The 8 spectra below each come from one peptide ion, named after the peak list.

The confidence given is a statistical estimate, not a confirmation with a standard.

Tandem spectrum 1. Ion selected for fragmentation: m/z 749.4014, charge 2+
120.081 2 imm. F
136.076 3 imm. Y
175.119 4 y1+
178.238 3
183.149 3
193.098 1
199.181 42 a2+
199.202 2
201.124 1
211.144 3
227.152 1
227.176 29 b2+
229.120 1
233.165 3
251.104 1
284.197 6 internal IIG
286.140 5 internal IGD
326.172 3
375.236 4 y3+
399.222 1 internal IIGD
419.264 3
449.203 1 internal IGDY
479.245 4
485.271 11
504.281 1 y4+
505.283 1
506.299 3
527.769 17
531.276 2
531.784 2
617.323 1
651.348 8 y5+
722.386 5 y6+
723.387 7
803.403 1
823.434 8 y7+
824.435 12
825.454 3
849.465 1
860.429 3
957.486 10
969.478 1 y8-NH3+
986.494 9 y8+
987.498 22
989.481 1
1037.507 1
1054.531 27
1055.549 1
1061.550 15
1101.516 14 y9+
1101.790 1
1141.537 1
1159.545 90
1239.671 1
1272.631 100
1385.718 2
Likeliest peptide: IIIGDYTAFESIR
How sure: confident, 98%
Modified residues: none
Chemical formula: C69H108N16O21
Bond coverage: 9 of 12
Neutral mass: 1496.788 Da

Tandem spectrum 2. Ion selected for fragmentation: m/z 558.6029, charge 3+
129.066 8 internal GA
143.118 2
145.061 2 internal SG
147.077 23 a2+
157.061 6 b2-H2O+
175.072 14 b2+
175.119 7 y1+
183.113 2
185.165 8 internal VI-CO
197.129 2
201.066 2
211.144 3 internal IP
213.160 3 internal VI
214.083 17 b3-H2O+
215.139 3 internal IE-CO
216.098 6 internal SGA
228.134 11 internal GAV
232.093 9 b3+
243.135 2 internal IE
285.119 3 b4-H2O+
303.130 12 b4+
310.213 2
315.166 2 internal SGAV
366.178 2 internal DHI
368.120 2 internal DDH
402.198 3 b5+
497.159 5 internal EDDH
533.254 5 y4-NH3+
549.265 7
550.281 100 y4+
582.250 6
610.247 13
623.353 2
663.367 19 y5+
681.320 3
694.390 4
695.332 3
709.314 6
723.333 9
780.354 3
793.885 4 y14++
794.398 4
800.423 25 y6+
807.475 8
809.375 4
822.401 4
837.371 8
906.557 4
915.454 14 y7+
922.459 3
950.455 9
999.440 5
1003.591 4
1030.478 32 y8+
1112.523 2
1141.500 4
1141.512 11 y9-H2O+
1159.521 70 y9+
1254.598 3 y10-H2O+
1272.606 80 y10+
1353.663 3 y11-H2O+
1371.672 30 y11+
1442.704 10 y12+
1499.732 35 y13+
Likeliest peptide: SSGAVIEDDHIPFMR
How sure: confident, 99%
Modified residues: none
Chemical formula: C72H112N20O24S
Bond coverage: 12 of 14
Neutral mass: 1672.787 Da

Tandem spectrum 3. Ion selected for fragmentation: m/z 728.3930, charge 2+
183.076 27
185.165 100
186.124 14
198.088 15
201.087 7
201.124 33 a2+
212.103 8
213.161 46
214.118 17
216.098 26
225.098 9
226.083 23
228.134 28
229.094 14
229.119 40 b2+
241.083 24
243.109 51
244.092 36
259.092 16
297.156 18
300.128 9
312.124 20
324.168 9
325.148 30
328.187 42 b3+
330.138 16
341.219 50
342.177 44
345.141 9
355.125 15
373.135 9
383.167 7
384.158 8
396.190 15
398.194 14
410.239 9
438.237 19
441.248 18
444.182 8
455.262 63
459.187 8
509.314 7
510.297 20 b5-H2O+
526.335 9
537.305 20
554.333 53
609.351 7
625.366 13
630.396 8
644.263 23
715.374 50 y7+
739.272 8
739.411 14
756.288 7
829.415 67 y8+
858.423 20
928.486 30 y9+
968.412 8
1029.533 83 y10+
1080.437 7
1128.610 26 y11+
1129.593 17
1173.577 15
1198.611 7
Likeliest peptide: DIVVTVNPTTSPGR
How sure: probable, 90%
Modified residues: none
Chemical formula: C62H106N18O22
Bond coverage: 6 of 13
Neutral mass: 1454.771 Da

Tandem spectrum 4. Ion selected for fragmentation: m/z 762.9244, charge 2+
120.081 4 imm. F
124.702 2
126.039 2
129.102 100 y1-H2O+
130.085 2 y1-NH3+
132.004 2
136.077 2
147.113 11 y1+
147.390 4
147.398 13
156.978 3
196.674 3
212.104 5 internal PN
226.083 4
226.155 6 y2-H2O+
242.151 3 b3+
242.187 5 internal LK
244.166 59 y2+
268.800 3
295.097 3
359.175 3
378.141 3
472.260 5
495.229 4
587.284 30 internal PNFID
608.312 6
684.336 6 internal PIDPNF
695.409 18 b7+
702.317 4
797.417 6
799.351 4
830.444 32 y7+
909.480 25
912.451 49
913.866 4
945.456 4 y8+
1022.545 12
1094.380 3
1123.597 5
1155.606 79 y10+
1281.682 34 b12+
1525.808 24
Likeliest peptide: AGLKPIDPNFIDPK
How sure: probable, 90%
Modified residues: none
Chemical formula: C71H113N17O20
Bond coverage: 6 of 13
Neutral mass: 1523.834 Da

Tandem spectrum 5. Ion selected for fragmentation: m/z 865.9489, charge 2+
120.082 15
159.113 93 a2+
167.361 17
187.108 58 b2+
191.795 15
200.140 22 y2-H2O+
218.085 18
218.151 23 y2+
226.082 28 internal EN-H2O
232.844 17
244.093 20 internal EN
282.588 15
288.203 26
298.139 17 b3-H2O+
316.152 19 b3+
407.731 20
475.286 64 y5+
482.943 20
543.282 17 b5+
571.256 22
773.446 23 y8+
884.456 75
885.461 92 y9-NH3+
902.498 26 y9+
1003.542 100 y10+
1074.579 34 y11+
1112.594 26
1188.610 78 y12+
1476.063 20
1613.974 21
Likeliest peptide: SVENLNATENAISAVAK
How sure: confident, 99%
Modified residues: none
Chemical formula: C72H123N21O28
Bond coverage: 9 of 16
Neutral mass: 1729.883 Da

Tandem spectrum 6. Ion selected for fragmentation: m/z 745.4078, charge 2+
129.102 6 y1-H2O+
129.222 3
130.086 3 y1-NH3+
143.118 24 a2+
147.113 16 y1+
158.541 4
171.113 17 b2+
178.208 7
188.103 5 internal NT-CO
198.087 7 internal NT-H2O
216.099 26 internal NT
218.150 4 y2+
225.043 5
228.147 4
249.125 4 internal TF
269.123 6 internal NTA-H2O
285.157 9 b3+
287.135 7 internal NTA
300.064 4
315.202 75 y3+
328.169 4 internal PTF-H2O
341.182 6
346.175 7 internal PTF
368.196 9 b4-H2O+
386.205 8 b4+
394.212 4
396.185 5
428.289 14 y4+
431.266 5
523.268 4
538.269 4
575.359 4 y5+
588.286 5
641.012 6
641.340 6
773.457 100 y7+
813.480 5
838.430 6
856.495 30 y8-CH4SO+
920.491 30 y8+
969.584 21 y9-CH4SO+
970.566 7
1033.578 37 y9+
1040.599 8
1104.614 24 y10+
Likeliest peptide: AVNTALM[+15.9949]PTFLPAK
How sure: confident, 99%
Modified residues: oxidation on M7
Chemical formula: C68H112N16O19S
Bond coverage: 11 of 13
Neutral mass: 1488.801 Da

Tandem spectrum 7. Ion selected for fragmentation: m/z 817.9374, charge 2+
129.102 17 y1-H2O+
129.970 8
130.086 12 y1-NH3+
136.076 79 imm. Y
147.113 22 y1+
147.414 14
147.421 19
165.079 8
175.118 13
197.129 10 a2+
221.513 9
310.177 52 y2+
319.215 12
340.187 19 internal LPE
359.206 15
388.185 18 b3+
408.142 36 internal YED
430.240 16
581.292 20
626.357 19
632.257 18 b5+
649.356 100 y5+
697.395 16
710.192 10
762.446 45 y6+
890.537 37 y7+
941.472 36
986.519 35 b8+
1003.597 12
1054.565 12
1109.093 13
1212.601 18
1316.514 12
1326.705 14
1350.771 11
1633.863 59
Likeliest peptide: [-17.0265]-QLYEDLKLPELYK
How sure: confident, 99%
Modified residues: cyclisation to pyroglutamate on the N-terminus
Chemical formula: C78H119N15O23
Bond coverage: 7 of 12
Neutral mass: 1633.860 Da

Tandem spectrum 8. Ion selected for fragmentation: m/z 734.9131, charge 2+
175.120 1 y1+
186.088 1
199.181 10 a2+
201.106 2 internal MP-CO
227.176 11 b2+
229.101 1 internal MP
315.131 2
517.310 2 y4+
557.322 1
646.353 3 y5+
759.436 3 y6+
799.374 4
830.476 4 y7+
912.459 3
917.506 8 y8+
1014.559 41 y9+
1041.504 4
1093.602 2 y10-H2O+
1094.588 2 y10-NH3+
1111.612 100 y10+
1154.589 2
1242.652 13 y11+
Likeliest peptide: IIMPPSALEQLTR
How sure: confident, 99%
Modified residues: none
Chemical formula: C65H113N17O19S
Bond coverage: 9 of 12
Neutral mass: 1467.812 Da

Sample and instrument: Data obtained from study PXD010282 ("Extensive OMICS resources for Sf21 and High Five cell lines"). Species listed for the study: Spodoptera frugiperda and Trichoplusia ni. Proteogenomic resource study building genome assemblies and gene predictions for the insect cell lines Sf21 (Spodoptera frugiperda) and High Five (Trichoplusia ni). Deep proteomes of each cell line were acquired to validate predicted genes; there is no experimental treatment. enzyme=trypsin. The software merged each recognised isotope cluster into one peak at charge 1.